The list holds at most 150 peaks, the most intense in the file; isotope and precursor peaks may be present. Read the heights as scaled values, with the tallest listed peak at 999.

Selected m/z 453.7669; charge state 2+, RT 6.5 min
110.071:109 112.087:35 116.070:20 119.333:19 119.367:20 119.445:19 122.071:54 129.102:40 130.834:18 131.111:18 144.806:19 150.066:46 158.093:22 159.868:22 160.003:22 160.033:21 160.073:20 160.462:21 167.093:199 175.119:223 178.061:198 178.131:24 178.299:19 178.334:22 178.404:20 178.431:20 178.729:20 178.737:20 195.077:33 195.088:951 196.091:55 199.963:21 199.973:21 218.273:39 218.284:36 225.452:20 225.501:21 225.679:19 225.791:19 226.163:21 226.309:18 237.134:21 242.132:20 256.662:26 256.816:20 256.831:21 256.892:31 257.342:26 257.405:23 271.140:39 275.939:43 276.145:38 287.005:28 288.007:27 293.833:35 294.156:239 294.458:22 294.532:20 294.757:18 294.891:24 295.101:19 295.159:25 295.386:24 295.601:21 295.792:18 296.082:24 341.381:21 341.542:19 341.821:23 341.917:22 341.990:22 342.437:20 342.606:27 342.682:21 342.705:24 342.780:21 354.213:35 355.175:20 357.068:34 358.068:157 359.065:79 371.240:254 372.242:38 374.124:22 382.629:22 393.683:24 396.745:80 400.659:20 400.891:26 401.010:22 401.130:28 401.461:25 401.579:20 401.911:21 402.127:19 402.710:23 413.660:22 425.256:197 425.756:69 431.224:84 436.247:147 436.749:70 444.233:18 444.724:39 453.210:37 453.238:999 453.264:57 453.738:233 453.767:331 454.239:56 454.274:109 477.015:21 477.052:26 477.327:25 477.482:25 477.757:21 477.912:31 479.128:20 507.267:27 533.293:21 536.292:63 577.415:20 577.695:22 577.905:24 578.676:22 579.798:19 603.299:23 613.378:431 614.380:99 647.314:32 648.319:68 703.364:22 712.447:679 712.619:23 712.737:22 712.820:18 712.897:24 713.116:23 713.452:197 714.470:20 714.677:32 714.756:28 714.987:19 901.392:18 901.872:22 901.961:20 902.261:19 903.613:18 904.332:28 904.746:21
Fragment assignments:
mz,ion
175.12,y1 +R
371.24,y3 +PV
613.38,y4 +K(+114.04)
712.45,y5 +V
425.26,y6²⁺ +H
195.09,b2 +GH
294.16,b3 +V
536.29,b4 +K(+114.04)
158.09,y1-NH3
354.21,y3-NH3
276.15,b3-H2O
167.09,a2
453.77,prec²⁺
237.13,internal-HV
110.07,immonium H
112.09,immonium R-NH3
196.09,b2 iso1
372.24,y3 iso1
425.76,y6²⁺ iso1
614.38,y4 iso1
Top candidate: GHVK(+114.04)PVR, high, 99%
Modifications: a diglycine remnant of ubiquitin on K4
Chemical formula: C39H67N15O10
Intensity explained: 44%
Backbone bonds with an ion: 5 of 6

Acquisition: This one is from Phaffia rhodozyma. The sample: strain: CBS 6938; material: cells; time: 12 h culture; extract: K-ε-GG ubiquitin remnant peptide enrichment. enzyme=trypsin. Fragmentation: HCD; instrument: Q Exactive HF-X.